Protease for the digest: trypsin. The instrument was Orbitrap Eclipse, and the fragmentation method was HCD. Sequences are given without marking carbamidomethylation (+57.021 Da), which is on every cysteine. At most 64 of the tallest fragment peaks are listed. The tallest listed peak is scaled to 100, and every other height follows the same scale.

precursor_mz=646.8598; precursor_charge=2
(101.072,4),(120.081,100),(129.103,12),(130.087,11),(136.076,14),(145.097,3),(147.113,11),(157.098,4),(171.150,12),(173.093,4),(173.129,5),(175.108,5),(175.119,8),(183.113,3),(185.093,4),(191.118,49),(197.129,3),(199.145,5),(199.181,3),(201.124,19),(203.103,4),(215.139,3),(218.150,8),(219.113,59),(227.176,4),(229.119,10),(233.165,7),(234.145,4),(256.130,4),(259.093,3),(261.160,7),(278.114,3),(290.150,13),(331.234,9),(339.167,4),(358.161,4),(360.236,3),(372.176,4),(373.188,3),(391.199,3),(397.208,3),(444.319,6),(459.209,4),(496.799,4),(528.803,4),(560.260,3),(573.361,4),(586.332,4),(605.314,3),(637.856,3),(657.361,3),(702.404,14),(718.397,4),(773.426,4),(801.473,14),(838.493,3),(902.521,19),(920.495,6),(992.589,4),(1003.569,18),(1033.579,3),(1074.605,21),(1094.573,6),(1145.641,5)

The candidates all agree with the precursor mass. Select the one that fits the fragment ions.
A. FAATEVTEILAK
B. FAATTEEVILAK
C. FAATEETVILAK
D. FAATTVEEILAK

D. Looking at matched b and y ions, we get 12 for A, 12 for B, 11 for C and 14 for D.

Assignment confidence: almost certain
Peak identities: imm(F) (120.081), b2 (219.113), a2 (191.118), y10 (1074.605), y8 (902.521), y2-NH3 (201.124), y9 (1003.569), y7 (801.473), y6 (702.404), b3 (290.150), y1-H2O (129.103), y1 (147.113), y1-NH3 (130.087), int(VE) (229.119), y3 (331.234), y2 (218.150), y4 (444.319), y11 (1145.641), int(TT-CO) (175.108), y5 (573.361), int(TT) (203.103), int(TT-H2O) (185.093), int(IL) (227.176), int(AT) (173.093), y10-H2O++ (528.803), int(TVEE) (459.209), int(VEE) (358.161), int(EEI) (372.176), precursor-H2O++ (637.856), int(IL-CO) (199.181), b4-H2O (373.188), int(AT-CO) (145.097), int(EE) (259.093), b4 (391.199)